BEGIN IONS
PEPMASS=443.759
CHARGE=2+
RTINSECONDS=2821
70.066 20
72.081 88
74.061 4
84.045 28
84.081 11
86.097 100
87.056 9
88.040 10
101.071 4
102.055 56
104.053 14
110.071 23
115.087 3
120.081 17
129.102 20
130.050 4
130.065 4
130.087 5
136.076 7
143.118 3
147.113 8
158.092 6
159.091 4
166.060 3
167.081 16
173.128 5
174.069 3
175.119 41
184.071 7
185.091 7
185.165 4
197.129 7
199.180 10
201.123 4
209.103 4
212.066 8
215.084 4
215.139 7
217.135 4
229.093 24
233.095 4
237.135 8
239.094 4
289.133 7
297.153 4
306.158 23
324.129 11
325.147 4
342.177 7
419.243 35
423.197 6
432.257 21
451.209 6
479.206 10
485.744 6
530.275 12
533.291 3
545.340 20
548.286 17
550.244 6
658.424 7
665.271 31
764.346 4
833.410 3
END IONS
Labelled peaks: 84.045 -> imm(E-H2O), 84.081 -> imm(K-NH3), 86.097 -> imm(L/I), 87.056 -> a(1), 102.055 -> imm(E), 158.092 -> y(1)-NH3, 175.119 -> y(1), 212.066 -> b(2)-NH3, 229.093 -> b(2), 325.147 -> b(3)-NH3, 342.177 -> b(3), 432.257 -> y(3), 545.340 -> y(4), 658.424 -> y(5)
Possible peptides:
- NNILKER (uncertain)
- NNLLGSLR (outside chance)
Observed mass: 885.503 Da

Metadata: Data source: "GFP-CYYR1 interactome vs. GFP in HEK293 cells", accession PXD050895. Source organism: Homo sapiens. Experimental condition: strain: HEK293; material: cell lysate; extract: GFP-Trap affinity pull-down. The peptides come from proteins digested with trypsin. Acquisition: HCD on Q Exactive HF-X.